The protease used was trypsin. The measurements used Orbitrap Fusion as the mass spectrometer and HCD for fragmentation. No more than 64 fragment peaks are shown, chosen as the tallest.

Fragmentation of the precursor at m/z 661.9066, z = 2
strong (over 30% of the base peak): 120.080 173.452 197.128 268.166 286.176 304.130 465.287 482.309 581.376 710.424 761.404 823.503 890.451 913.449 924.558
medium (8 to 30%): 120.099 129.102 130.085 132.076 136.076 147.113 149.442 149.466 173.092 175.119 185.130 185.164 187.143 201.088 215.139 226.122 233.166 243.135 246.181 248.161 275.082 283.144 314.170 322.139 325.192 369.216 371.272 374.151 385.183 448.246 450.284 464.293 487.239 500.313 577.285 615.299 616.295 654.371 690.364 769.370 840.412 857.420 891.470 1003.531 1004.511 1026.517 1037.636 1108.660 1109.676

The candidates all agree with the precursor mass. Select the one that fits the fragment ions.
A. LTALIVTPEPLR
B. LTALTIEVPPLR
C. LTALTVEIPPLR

The peptide is LTALTIEVPPLR (B). Matched b and y ion counts: 6 for A, 11 for B and 9 for C.

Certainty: very strong, 99%
Identified fragments: 175.119 y1, 482.309 y4, 581.376 y5, 710.424 y6, 823.503 y7, 924.558 y8, 1037.636 y9, 1108.660 y10, 215.139 b2, 286.176 b3, 500.313 b5, 465.287 y4-NH3, 197.128 b2-H2O, 268.166 b3-H2O, 187.143 a2, 173.092 int. TA, 185.130 int. AL, 243.135 int. IE